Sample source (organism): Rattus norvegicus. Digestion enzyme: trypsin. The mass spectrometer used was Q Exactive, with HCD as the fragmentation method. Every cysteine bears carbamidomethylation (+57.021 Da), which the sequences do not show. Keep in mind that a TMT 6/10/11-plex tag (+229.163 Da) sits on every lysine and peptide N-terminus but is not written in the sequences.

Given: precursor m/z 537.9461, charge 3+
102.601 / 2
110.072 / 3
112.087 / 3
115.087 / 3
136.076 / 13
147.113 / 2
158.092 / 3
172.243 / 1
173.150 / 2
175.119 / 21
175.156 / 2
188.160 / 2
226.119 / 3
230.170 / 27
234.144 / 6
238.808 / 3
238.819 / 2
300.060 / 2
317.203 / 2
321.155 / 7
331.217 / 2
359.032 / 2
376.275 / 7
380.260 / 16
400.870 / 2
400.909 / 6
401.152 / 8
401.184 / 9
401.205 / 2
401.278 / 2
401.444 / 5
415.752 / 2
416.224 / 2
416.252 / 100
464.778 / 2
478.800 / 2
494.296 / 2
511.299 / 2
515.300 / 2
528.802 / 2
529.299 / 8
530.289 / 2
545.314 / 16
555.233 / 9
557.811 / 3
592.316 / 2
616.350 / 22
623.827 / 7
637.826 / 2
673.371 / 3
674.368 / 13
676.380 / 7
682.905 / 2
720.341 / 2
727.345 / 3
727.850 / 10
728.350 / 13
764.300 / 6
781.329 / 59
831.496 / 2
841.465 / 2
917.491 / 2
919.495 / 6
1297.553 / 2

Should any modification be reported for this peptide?
None.

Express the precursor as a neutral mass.
Using (m/z − 1.00728) × 3, the mass is 1610.816 Da.

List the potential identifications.
EKDPEGCYR - 98%

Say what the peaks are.
imm(R-17)	112.087
imm(Y)	136.076
y(1)-17	158.092
y(1)	175.119
intact tag	230.170
y(2)-17	321.155
a(1)	331.217
b(3)^2	416.252
b(4)^2	464.778
b(5)^2	529.299
y(4)	555.233
b(6)^2	557.811
b(7)^2	637.826
y(6)-17	764.300
y(6)	781.329
b(3)	831.496

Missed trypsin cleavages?
1; cleavage was missed after K2.

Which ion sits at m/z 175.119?
The ion observed at m/z 175.119 is y(1). It represents the last residue (R), charge 1+.